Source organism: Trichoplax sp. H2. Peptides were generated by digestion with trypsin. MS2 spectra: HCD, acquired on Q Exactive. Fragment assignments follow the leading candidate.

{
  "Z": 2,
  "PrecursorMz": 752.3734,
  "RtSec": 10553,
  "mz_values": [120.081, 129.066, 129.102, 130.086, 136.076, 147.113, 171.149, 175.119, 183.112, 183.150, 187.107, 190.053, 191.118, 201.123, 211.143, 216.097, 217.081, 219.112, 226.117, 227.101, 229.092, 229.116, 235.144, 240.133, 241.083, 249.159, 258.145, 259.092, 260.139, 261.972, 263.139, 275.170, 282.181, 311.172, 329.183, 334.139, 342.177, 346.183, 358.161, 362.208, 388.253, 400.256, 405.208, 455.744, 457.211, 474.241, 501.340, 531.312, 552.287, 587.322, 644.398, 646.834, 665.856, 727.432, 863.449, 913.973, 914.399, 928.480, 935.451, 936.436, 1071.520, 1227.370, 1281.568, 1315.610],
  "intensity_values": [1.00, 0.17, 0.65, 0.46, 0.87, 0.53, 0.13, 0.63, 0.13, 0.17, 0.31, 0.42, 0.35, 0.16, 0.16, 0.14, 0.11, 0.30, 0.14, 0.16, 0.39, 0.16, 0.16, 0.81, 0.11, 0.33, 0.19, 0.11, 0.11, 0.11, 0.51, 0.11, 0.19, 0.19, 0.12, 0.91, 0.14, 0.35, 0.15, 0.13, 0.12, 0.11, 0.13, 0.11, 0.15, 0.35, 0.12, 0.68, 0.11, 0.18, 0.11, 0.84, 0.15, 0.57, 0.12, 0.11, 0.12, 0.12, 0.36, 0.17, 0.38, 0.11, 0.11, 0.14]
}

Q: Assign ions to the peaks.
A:
147.113	y1 +K
275.170	y2 +Q
388.253	y3 +L
501.340	y4 +L
727.432	y6 +PE
1071.520	y9 +NDD
219.112	b2 +FA
334.139	b3 +D
129.102	y1-18
130.086	y1-17
258.145	y2-17
191.118	a2
120.081	imm(F)

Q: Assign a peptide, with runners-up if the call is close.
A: FADVNDDPELLQK (confidence 99%)

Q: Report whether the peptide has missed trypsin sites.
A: It has none.

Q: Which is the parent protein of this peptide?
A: Pericentriolar material 1 protein C-terminal domain-containing protein (TRIADDRAFT_62202, B3SD46, Trichoplax adhaerens), residues 333 to 345.

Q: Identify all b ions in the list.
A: b2 and b3.